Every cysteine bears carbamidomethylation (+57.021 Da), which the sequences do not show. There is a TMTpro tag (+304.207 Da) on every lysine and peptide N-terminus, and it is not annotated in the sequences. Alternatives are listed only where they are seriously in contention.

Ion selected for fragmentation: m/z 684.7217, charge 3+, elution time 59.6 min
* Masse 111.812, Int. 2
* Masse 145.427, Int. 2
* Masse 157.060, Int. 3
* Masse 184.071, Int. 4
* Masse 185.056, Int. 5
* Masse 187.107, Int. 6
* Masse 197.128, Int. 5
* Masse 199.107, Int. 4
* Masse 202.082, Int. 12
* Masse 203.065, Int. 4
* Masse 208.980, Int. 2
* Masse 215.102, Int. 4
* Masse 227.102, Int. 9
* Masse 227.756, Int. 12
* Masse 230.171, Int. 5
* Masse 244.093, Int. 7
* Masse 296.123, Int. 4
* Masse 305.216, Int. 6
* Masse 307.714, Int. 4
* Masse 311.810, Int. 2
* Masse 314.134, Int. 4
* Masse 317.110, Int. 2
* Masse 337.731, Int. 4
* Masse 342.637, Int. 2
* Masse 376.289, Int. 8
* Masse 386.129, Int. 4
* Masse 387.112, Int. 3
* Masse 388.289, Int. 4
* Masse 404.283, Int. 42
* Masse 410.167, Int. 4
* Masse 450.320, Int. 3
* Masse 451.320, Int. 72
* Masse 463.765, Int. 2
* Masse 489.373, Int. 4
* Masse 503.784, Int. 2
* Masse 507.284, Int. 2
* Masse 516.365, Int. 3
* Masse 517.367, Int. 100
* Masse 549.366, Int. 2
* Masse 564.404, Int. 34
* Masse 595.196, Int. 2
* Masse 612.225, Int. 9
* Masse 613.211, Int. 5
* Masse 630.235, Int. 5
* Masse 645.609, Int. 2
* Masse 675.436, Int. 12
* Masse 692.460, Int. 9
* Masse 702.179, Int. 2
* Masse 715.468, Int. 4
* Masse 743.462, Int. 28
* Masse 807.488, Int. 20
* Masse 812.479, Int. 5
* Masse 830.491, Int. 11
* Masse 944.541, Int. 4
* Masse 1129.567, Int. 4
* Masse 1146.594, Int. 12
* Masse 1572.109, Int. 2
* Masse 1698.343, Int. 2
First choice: VLPESNSDVDQLK
Reliability: almost certain, 99%
PTMs: only the fixed ones
Error: +1.8 ppm
Bonds covered: 10 of 12
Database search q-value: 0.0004
Protein: Protection of telomeres protein 1 (POT1, Q9NUX5)
Precursor neutral mass: 2051.143 Da
Fragment ions: 451.320 -> y1, 564.404 -> y2, 692.460 -> y3, 807.488 -> y4, 404.283 -> b1, 517.367 -> b2, 743.462 -> b4, 830.491 -> b5, 944.541 -> b6, 1146.594 -> b8, 675.436 -> y3-NH3, 812.479 -> b5-H2O, 1129.567 -> b8-NH3, 376.289 -> a1, 489.373 -> a2, 715.468 -> a4, 184.071 -> internal SN-H2O, 185.056 -> internal SD-H2O, 187.107 -> internal DV-CO, 199.107 -> internal PE-CO, 202.082 -> internal SN, 203.065 -> internal SD, 215.102 -> internal DV, 227.102 -> internal PE, 244.093 -> internal DQ, 296.123 -> internal PES-H2O, 314.134 -> internal PES, 317.110 -> internal NSD, 630.235 -> internal PESNSD, 305.216 -> tag ion

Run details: Origin (species): Homo sapiens. Sample details: material: cells. The peptides result from digestion with trypsin. Method used for fragmentation: HCD.